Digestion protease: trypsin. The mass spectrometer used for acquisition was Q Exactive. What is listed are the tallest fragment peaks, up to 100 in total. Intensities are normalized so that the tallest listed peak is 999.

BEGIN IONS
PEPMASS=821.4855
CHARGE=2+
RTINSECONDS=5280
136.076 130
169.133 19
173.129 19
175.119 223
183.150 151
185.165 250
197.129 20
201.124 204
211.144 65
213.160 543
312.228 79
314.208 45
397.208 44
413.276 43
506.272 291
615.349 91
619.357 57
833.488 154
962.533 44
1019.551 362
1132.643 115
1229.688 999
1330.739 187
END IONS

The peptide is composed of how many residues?
Its length is 15 residues.

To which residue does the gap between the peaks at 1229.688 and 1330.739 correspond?
The spacing comes out at 101.051. That corresponds to threonine (T), residue mass 101.048.

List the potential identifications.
{"VLVTPLGETLLPYAR": "very strong"}

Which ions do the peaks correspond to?
y1 +R = 175.119; y4 +PYA = 506.272; y5 +L = 619.357; y7 +TL = 833.488; y8 +E = 962.533; y9 +G = 1019.551; y10 +L = 1132.643; y11 +P = 1229.688; y11(2+) = 615.349; y12 +T = 1330.739; b2 +VL = 213.160; b3 +V = 312.228; b4 +T = 413.276; a2 = 185.165; int(VT-CO) = 173.129; int(PL-CO) = 183.150; int(VT) = 201.124; int(PL) = 211.144; int(LVT) = 314.208; int(PLGE) = 397.208; Y immonium = 136.076